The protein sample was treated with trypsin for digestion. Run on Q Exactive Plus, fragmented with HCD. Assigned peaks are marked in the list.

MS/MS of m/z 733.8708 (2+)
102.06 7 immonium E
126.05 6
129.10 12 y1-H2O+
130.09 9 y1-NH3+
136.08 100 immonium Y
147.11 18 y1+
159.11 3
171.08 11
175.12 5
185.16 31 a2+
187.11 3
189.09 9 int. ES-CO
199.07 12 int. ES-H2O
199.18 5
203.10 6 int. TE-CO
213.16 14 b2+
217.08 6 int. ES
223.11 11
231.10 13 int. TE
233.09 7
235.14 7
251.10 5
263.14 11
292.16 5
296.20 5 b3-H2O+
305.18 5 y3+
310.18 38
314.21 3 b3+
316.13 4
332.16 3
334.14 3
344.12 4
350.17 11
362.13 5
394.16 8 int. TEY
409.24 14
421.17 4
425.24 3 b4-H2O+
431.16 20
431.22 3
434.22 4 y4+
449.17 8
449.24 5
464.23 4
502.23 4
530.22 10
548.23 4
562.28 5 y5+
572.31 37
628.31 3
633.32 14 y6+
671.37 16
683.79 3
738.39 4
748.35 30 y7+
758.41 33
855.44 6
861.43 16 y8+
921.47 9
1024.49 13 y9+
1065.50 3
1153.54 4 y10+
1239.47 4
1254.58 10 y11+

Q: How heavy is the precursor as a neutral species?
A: The calculation (m/z − 1.00728) × 2 returns 1465.727 Da.

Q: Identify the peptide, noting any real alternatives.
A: {"VITEYLN(+0.98)AQESAK": "firm, 99%"}

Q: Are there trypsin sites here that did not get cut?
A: The peptide contains none.

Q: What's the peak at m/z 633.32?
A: m/z 633.32 represents y6+, namely the last 6 residues (AQESAK), charge 1+.

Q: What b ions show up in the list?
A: b2 and b3.